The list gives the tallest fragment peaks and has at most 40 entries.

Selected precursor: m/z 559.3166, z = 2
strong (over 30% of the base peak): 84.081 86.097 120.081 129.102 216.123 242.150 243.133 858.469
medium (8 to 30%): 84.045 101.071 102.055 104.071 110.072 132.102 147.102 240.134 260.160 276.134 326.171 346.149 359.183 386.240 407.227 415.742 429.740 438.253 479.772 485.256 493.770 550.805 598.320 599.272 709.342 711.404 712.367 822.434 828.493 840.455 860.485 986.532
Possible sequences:
  KEKPDIFQL, 0.99
PTMs: none
Molecular formula: C52H84N12O15
Monoisotopic mass: 1116.6179 Da
Precursor mass error: +0.7 ppm
Share of listed intensity explained: 70%
Bond coverage: 7 of 8
Protein match: WD repeat-containing protein 75 (WDR75, Q8IWA0)
Residues: 121-129
Measured neutral mass: 1116.619 Da
Residues the ladder does not order: K1-E2
Identified fragments: Imm-E-H2O at 84.045, Imm-K-NH3 at 84.081, Imm-L/I at 86.097, Imm-Q at 101.071, Imm-E at 102.055, Imm-F at 120.081, y1 at 132.102, b2-H2O at 240.134, b4^2 at 242.150, y2-NH3 at 243.133, y2 at 260.160, internal FQ at 276.134, internal PDI at 326.171, b3 at 386.240, y3 at 407.227, b7^2 at 429.740, b8-NH3^2 at 485.256, b8^2 at 493.770, precursor-NH3^2 at 550.805, b5 at 598.320, b6 at 711.404, b7-H2O at 840.455, b7 at 858.469, y7 at 860.485, b8 at 986.532

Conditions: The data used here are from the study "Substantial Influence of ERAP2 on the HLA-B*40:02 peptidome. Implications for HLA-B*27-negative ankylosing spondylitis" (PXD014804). The sample comes from Homo sapiens. The sample: strain: HMy2.C1R transfected with HLA-B*40:02; material: B lymphoblastoid cells; extract: HLA class I-bound peptides (W6/32 immunoaffinity, acid elution). Protease digestion: not performed. Instrument used: Q Exactive. Fragmentation used: HCD.